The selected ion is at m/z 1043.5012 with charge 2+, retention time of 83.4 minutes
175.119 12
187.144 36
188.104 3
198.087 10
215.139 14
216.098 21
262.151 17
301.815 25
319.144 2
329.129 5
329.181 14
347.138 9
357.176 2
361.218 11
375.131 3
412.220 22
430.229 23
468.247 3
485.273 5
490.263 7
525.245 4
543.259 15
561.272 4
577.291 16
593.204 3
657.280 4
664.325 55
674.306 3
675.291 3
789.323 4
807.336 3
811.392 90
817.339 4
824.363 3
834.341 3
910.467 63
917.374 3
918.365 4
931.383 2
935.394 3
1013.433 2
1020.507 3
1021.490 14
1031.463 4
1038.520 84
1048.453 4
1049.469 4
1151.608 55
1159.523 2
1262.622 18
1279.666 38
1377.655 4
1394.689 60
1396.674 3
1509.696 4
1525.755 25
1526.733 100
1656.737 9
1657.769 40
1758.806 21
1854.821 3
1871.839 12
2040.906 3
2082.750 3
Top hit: TINTMMDQLQVFSSEVSR
Confidence in the match: 0.99
Error: +0.4 ppm
Intensity explained: 74%
Measured neutral mass: 2084.988 Da
Order not shown by the fragments: T1-I2
Assignments: [(175.119, "y1"), (187.144, "a2"), (188.104, "internal NT-28"), (198.087, "internal NT-18"), (215.139, "b2"), (216.098, "internal NT"), (262.151, "y2"), (329.129, "internal NTM-18"), (329.181, "b3"), (347.138, "internal NTM"), (357.176, "internal DQL"), (361.218, "y3"), (375.131, "internal MDQ"), (412.220, "b4-18"), (430.229, "b4"), (490.263, "y4"), (543.259, "b5-18"), (561.272, "b5"), (577.291, "y5"), (664.325, "y6"), (674.306, "b6-18"), (675.291, "b6-17"), (789.323, "b7-18"), (807.336, "b7"), (811.392, "y7"), (910.467, "y8"), (917.374, "b8-18"), (918.365, "b8-17"), (935.394, "b8"), (1020.507, "y9-18"), (1021.490, "y9-17"), (1031.463, "b9-17"), (1038.520, "y9"), (1151.608, "y10"), (1159.523, "b10-17"), (1262.622, "y11-17"), (1279.666, "y11"), (1377.655, "y12-17"), (1394.689, "y12"), (1509.696, "b13"), (1854.821, "y16-17"), (1871.839, "y16")]

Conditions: Organism(s): Sordaria macrospora. Sample details: strain: R19027 (wild type); genotype: wild type; genome: PRJNA391581; material: mycelium; time: 7 days; medium: BMM liquid medium; method: trypsin digestion, pH 8. Enzymatic digestion was performed using trypsin.